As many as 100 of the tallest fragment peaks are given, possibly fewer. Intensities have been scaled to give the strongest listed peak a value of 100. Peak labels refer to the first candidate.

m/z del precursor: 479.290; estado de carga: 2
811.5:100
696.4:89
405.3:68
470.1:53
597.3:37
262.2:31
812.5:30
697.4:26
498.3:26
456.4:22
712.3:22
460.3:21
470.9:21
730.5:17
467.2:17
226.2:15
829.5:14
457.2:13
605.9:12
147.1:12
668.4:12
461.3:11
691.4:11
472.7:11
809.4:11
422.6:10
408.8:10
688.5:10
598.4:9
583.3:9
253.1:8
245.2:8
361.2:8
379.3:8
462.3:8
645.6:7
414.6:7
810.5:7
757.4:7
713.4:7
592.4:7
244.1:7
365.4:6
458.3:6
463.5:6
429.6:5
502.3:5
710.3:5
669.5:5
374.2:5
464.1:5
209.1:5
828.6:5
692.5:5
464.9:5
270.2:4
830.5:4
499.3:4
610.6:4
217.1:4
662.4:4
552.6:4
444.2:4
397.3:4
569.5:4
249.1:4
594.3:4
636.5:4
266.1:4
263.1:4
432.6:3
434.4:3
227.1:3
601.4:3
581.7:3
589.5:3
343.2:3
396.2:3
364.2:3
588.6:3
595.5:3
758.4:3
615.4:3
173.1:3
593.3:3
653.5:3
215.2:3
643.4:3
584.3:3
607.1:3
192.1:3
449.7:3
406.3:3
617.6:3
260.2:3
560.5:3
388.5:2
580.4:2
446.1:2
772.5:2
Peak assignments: 811.5 -> b7, 696.4 -> b6, 470.1 -> parent-18^2, 597.3 -> b5, 262.2 -> y2, 812.5 -> b7 iso1, 697.4 -> b6 iso1, 498.3 -> b4, 460.3 -> y4, 147.1 -> y1, 688.5 -> y6, 598.4 -> b5 iso1, 253.1 -> b2-17, 245.2 -> y2-17, 361.2 -> y3, 244.1 -> y2-18, 270.2 -> b2, 499.3 -> b4 iso1, 343.2 -> y3-18
Proposed peptide: LRVEVVDK (prob. 99%)
Elemental formula: C42H76N12O13 | Calculated mass: 956.5655 Da | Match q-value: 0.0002 | Protein: PTS system glucoside-specific EIICBA component (glcB, A6QK27) | Residues: 464-471 | Protein's organism: Staphylococcus aureus

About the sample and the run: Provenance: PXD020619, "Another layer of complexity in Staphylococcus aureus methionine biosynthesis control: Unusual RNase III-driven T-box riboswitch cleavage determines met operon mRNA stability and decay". The biological material was derived from Staphylococcus aureus subsp. aureus str. Newman. Experimental condition: strain: Newman; material: cells; medium: chemically defined medium without methionine; treatment: methionine addition after methionine deprivation; dose: 10 mM methionine; time: 240 min after methionine addition; method: Orbitrap Elite, label-free. enzyme=trypsin. The data were collected using CID fragmentation. Fragment tolerance: 0.5 m/z.